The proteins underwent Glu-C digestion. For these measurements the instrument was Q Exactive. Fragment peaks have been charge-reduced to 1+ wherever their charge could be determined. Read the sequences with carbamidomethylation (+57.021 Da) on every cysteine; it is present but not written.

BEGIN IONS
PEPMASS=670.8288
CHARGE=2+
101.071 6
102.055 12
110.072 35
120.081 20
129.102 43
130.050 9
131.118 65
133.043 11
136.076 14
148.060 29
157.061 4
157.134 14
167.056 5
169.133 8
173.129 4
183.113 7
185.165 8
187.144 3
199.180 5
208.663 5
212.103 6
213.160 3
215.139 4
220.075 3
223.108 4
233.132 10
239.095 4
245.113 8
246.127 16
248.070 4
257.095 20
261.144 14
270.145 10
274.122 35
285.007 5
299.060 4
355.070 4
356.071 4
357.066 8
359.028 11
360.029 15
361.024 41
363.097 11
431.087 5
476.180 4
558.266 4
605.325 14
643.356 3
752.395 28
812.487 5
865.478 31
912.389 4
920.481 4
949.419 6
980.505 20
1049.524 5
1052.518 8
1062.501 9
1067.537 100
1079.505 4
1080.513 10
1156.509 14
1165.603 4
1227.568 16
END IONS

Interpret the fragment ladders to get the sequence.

Precursor m/z 670.8288 at 2+ works out to 1339.643 Da neutral mass.

y ladder from the C-terminus, baseline water + proton = 19.018:
y1 148.060: +129.042 = E
y2 261.144: +113.084 = L/I
y? 605.325: +344.181 = a stretch of undetermined residues
y? 752.395: +147.070 = F
y? 865.478: +113.083 = L/I
y? 980.505: +115.027 = D
y? 1067.537: +87.032 = S
y? 1227.568: +160.031 = C(+57.02)
Beyond the last y ion, up to the whole peptide (MH+): 113.08 = L/I

b ions in order from the N-terminus, measured from a proton (1.007):
b2 274.122: +273.115 = possibly C(+57.02) + L/I, or S + W (order not shown)
b4 476.180: +202.058 = possibly A + M, or D + S (order not shown)
b? 1080.513: +604.333 = a stretch of undetermined residues
What is left from the last b ion to MH+ less water: 242.13 = possibly E + L/I, or K + N (order not shown)

Reading, N- to C-terminus: LCSDLF<gap 344.181>LE (unresolved stretches are given as masses). Each L may be isoleucine.

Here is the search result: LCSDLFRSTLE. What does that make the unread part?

The gap of 344.181 is RST, calculated 344.181.
Calculated mass 1339.644 Da; observed 1339.643 Da.

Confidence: confident
Assignments: 148.060 y1; 261.144 y2; 605.325 y5; 752.395 y6; 865.478 y7; 980.505 y8; 1067.537 y9; 1227.568 y10; 274.122 b2; 476.180 b4; 1080.513 b9; 130.050 y1-18; 1049.524 y9-18; 1062.501 b9-18; 246.127 a2; 1052.518 a9; 187.144 TL-28 internal; 215.139 TL internal; 220.075 CS-28 internal; 248.070 CS internal; 363.097 CSD internal; 102.055 E immonium; 120.081 F immonium; 133.043 C(cam) immonium